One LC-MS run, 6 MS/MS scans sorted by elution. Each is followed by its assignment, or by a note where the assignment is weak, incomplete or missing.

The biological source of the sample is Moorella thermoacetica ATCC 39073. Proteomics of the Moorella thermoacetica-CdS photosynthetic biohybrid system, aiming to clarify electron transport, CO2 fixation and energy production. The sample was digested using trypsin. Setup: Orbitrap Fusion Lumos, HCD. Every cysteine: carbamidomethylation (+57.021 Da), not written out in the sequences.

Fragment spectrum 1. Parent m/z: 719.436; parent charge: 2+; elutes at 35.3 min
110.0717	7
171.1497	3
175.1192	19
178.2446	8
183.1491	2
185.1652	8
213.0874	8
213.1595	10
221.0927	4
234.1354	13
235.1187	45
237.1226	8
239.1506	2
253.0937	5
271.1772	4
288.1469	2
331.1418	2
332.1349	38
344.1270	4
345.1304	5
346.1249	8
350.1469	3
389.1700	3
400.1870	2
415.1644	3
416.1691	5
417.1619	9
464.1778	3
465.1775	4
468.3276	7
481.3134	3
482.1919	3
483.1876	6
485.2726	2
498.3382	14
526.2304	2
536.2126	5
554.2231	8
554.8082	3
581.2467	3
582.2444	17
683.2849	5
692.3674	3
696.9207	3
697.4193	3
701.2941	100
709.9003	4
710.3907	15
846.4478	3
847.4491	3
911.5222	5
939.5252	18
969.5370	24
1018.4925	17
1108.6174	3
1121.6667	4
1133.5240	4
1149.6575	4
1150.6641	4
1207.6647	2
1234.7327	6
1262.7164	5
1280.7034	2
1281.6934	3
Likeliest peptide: VLVRPSGTEPIIR as its M+1 isotope - 0.80; other - 0.20
Observed mass: 1436.857 Da (M+1 peak)
Peak labels: 175.1192: y1 +R; 498.3382: y4 +PII; 969.5370: y9; 485.2726: y9++; 213.1595: b2 +VL; 468.3276: b4 +VR; 939.5252: b9; 1149.6575: b11 +PI; 271.1772: y2-NH3; 481.3134: y4-NH3; 1108.6174: y10-NH3; 554.8082: y10-NH3++; 1207.6647: y11-NH3; 185.1652: a2; 1121.6667: a11; 1150.6641: b11 iso1

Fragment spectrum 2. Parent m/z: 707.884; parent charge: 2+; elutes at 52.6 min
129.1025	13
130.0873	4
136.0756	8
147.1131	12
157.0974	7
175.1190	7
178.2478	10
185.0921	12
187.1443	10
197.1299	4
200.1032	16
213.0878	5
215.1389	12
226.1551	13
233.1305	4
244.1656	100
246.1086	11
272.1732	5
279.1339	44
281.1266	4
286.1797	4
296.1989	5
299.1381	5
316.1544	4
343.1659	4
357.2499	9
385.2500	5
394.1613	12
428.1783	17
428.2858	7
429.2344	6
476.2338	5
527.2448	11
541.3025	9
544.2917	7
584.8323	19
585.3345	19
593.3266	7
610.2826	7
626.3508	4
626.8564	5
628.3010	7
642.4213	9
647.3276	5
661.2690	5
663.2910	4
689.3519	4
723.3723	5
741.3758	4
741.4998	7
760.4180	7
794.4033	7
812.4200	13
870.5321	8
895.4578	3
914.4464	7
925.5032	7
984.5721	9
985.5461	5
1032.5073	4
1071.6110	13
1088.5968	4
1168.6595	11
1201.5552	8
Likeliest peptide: SGTPSNEVTIAIPK as its M+1 isotope - 0.99
Modifications: none
Observed mass: 1413.753 Da (M+1 peak)
Peak labels: 147.1131: y1 +K; 244.1656: y2 +P; 357.2499: y3 +I; 428.2858: y4 +A; 642.4213: y6 +TI; 870.5321: y8 +EV; 984.5721: y9 +N; 1071.6110: y10 +S; 1168.6595: y11 +P; 584.8323: y11++; 246.1086: b3 +SGT; 343.1659: b4 +P; 129.1025: y1-H2O; 130.0873: y1-NH3; 226.1551: y2-H2O; 626.3508: y12-H2O++; 281.1266: PSN-H2O internal; 299.1381: PSN internal; 428.1783: PSNE internal; 527.2448: PSNEV internal; 585.3345: y11++ iso1; 626.8564: y12-H2O++ iso1

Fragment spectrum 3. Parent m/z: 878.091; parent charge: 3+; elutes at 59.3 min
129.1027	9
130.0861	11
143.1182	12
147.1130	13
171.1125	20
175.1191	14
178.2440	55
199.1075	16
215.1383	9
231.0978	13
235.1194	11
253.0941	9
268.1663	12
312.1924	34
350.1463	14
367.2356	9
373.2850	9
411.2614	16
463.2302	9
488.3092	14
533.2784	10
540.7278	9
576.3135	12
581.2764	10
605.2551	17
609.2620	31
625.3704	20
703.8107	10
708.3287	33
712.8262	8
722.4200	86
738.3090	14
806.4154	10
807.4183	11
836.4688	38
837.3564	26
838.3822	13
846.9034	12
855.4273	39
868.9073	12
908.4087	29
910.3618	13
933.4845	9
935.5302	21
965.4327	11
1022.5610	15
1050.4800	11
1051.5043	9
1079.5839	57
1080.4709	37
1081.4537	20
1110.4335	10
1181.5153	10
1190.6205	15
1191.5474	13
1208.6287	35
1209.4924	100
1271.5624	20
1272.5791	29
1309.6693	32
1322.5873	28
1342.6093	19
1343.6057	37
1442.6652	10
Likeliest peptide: VAEGDHVEAGDELTEGSVNPHDLLK as its M+1 isotope - 0.99
Modifications: none
Observed mass: 2631.251 Da (M+1 peak)
Peak labels: 147.1130: y1 +K; 373.2850: y3 +LL; 488.3092: y4 +D; 625.3704: y5 +H; 722.4200: y6 +P; 836.4688: y7 +N; 935.5302: y8 +V; 1022.5610: y9 +S; 1079.5839: y10 +G; 1208.6287: y11 +E; 1309.6693: y12 +T; 171.1125: b2 +VA; 609.2620: b6; 708.3287: b7 +V; 908.4087: b9 +EA; 965.4327: b10 +G; 1080.4709: b11 +D; 540.7278: b11++; 1209.4924: b12 +E; 605.2551: b12++; 1322.5873: b13 +L; 129.1027: y1-H2O; 130.0861: y1-NH3; 1190.6205: y11-H2O; 143.1182: a2; 1181.5153: a12; 215.1383: LT internal; 231.0978: TE internal; 235.1194: PH internal; 253.0941: DH internal; 350.1463: PHD internal; 463.2302: PHDL internal; 576.3135: PHDLL internal

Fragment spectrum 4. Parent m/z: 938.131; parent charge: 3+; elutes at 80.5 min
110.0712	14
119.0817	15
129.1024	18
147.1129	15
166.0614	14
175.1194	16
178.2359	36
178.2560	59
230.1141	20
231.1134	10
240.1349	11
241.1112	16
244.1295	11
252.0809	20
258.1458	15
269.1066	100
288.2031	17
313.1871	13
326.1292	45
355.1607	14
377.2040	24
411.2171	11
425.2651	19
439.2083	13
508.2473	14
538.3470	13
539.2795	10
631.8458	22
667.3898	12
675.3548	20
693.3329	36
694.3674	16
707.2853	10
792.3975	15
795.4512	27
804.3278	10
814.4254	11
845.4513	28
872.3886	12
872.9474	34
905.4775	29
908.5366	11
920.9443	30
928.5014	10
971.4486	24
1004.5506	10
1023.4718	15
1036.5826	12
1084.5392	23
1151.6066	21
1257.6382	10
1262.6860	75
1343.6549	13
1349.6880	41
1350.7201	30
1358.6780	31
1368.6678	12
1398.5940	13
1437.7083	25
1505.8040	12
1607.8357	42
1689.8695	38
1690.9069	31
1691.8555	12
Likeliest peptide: TQSGTCLMTAAPSGVSPEQLQELHLR as its M+1 isotope - 0.99
Modifications: only the fixed ones
Observed mass: 2811.371 Da (M+1 peak)
Peak labels: 175.1194: y1 +R; 288.2031: y2 +L; 425.2651: y3 +H; 538.3470: y4 +L; 667.3898: y5 +E; 795.4512: y6 +Q; 908.5366: y7 +L; 1036.5826: y8 +Q; 1262.6860: y10 +PE; 631.8458: y10++; 675.3548: y11++ +S; 1505.8040: y13 +GV; 1689.8695: y15 +PS; 845.4513: y15++; 230.1141: b2 +TQ; 240.1349: AAP internal; 244.1295: TAA internal; 355.1607: PEQ internal; 110.0712: immonium H

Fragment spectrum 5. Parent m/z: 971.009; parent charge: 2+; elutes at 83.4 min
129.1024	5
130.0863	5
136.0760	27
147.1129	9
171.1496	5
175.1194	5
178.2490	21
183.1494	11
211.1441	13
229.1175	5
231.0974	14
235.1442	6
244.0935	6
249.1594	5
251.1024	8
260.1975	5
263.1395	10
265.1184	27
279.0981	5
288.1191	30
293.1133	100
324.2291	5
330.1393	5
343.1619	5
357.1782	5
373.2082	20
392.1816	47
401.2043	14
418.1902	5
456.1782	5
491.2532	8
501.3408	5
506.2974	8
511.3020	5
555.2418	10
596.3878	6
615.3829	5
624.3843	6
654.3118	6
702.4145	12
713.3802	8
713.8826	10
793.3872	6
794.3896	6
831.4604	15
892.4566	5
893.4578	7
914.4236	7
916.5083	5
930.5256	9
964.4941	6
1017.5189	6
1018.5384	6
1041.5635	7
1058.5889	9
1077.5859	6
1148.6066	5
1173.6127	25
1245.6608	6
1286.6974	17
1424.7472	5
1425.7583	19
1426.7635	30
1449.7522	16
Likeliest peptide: YEVVYIDQVESNQIIK as its M+1 isotope - 0.99
Modifications: none
Observed mass: 1940.003 Da (M+1 peak)
Peak labels: 147.1129: y1 +K; 260.1975: y2 +I; 501.3408: y4 +QI; 615.3829: y5 +N; 702.4145: y6 +S; 831.4604: y7 +E; 930.5256: y8 +V; 1058.5889: y9 +Q; 1173.6127: y10 +D; 1286.6974: y11 +I; 1449.7522: y12 +Y; 293.1133: b2 +YE; 392.1816: b3 +V; 491.2532: b4 +V; 654.3118: b5 +Y; 129.1024: y1-H2O; 130.0863: y1-NH3; 1041.5635: y9-NH3; 265.1184: a2; 229.1175: EV internal; 235.1442: VY-CO internal; 244.0935: DQ internal; 263.1395: VY internal; 330.1393: SNQ internal; 343.1619: DQV internal; 357.1782: IDQ internal; 136.0760: immonium Y

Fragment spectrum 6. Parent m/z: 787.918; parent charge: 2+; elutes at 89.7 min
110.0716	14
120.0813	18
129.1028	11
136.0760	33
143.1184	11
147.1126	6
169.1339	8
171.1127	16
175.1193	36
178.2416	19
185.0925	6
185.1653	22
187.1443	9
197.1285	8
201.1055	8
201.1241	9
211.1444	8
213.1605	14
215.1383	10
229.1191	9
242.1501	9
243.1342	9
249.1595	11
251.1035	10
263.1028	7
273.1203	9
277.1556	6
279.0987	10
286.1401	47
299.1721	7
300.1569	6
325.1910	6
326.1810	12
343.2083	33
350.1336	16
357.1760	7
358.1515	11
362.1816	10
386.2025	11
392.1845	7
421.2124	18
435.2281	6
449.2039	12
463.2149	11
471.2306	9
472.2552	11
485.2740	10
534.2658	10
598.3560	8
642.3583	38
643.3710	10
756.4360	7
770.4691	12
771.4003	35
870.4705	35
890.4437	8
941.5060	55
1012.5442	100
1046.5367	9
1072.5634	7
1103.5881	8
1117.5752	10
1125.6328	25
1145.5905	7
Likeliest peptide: VADYIAAVEGLEPAR as its M+1 isotope - 0.99
Modifications: none
Observed mass: 1573.821 Da (M+1 peak)
Peak labels: 175.1193: y1 +R; 343.2083: y3 +PA; 472.2552: y4 +E; 642.3583: y6 +GL; 771.4003: y7 +E; 386.2025: y7++; 870.4705: y8 +V; 941.5060: y9 +A; 1012.5442: y10 +A; 1125.6328: y11 +I; 171.1127: b2 +VA; 286.1401: b3 +D; 449.2039: b4 +Y; 326.1810: y3-NH3; 143.1184: a2; 421.2124: a4; 201.1241: VE-CO internal; 215.1383: LE-CO internal; 229.1191: VE internal; 242.1501: AAV internal; 243.1342: LE internal; 249.1595: YI-CO internal; 251.1035: DY-CO internal; 277.1556: YI internal; 279.0987: DY internal; 300.1569: AVE internal; 350.1336: ADY internal; 357.1760: AVEG internal; 392.1845: DYI internal; 136.0760: immonium Y